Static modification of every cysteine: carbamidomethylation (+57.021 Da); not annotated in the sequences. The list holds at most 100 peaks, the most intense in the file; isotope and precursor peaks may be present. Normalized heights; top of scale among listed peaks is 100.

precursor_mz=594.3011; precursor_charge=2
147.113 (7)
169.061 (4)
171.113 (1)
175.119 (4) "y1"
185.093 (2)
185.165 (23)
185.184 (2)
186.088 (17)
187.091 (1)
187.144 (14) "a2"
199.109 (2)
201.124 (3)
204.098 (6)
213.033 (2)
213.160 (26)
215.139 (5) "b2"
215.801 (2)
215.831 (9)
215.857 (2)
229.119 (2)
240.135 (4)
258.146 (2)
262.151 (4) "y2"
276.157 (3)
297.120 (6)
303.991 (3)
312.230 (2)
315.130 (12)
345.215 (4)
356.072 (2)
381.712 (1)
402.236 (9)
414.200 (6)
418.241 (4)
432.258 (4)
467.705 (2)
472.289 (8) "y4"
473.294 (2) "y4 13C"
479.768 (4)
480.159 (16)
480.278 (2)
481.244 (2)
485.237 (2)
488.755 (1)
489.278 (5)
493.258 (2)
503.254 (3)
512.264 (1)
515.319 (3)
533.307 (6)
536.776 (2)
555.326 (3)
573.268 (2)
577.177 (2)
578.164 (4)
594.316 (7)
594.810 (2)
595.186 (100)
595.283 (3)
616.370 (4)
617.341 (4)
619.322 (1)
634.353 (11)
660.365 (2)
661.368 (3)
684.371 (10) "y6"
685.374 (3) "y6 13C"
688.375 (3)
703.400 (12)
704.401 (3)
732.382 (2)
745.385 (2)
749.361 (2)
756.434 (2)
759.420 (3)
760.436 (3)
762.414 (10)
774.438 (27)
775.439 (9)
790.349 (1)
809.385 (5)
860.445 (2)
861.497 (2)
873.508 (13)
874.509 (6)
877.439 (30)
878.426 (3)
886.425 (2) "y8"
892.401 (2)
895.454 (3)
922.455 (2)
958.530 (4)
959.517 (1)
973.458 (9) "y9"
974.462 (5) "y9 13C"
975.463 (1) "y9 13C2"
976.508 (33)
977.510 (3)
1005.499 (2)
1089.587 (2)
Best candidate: TLSSDPDPLSR
Estimated confidence: probable
Elemental formula: C49H82N14O20
Theoretical neutral mass: 1186.5830 Da
Error: +3.9 ppm
Matched intensity: 11%
Backbone bonds with an ion: 6 of 10
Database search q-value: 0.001
Protein: Pro-interleukin-16 (IL16, Q0V8R5)
Position in protein: 230-240
Observed mass: 1186.588 Da
Likely co-fragmented peptide: AALAHSEEITAAQAAATR (3+), giving y4 418.24, y5 489.28, y6 617.34, y7 688.38, b8 809.39

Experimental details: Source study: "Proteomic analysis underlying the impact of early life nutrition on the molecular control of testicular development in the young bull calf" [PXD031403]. Sample: Bos taurus. Sample details: material: testes parenchyma. Digestion of the proteins employed trypsin. The peptide ions were fragmented by HCD; the mass spectrometer was Q Exactive.